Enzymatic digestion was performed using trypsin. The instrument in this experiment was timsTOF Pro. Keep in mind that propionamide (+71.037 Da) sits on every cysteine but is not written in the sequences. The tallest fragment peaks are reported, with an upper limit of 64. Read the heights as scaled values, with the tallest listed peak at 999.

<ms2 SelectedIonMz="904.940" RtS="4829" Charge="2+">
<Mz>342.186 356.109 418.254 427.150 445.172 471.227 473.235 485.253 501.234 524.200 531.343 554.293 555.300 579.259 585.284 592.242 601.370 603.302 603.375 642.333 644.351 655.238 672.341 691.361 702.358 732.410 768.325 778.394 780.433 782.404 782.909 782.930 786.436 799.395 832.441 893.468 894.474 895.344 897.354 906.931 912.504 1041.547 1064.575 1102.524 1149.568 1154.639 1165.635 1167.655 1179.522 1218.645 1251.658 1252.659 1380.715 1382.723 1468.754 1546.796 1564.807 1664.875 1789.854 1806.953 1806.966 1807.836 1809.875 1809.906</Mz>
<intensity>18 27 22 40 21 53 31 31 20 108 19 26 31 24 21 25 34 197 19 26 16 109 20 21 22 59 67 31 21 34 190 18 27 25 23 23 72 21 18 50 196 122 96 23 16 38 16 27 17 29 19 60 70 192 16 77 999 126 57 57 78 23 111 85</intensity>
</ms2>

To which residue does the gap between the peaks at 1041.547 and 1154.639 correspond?
The spacing comes out at 113.092. That corresponds to leucine or isoleucine (L/I), residue mass 113.084.

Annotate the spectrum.
ion	m/z
y5	603.30
y8 +PLV	912.50
y9 +E	1041.55
y10 +I	1154.64
y12 +PM	1382.72
b3 +[Gln->pyro-Glu]-QED	356.11
b4 +A	427.15
b5 +P	524.20
b6 +M	655.24
b7 +I	768.33
y5-H2O	585.28
int(PMI)	342.19
int(PMIE)	471.23

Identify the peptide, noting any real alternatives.
#1 [Gln->pyro-Glu]-QEDAPMIEPLVPEETK (0.99)